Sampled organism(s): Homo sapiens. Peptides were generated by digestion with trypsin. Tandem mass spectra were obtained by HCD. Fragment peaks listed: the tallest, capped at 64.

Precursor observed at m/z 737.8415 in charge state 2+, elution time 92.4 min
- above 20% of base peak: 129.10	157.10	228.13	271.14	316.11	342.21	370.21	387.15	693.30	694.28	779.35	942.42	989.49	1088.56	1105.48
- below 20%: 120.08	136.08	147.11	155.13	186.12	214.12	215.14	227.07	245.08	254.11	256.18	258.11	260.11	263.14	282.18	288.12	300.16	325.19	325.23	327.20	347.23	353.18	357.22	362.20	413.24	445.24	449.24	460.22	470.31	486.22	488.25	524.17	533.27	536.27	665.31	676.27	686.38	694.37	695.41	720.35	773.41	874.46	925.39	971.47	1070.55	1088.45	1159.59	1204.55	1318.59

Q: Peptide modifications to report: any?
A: Yes, it has carbamylation on the N-terminus.

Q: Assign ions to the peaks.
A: 147.11: y1+ +K, 362.20: y3+ +SQ, 449.24: y4+ +S, 536.27: y5+ +S, 665.31: y6+ +E, 779.35: y7+ +N, 942.42: y8+ +Y, 1105.48: y9+ +Y, 1204.55: y10+ +V, 1318.59: y11+ +N, 157.10: b1+ +[Carbamyl]-I, 271.14: b2+ +N, 370.21: b3+ +V, 533.27: b4+ +Y, 925.39: y8-NH3+, 1088.45: y9-NH3+, 254.11: b2-NH3+, 353.18: b3-NH3+, 129.10: a1+, 342.21: a3+, 186.12: internal NV-CO, 214.12: internal NV, 263.14: internal VY, 136.08: imm Y

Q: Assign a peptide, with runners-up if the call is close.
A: [Carbamyl]-INVYYNESSSQK, 99%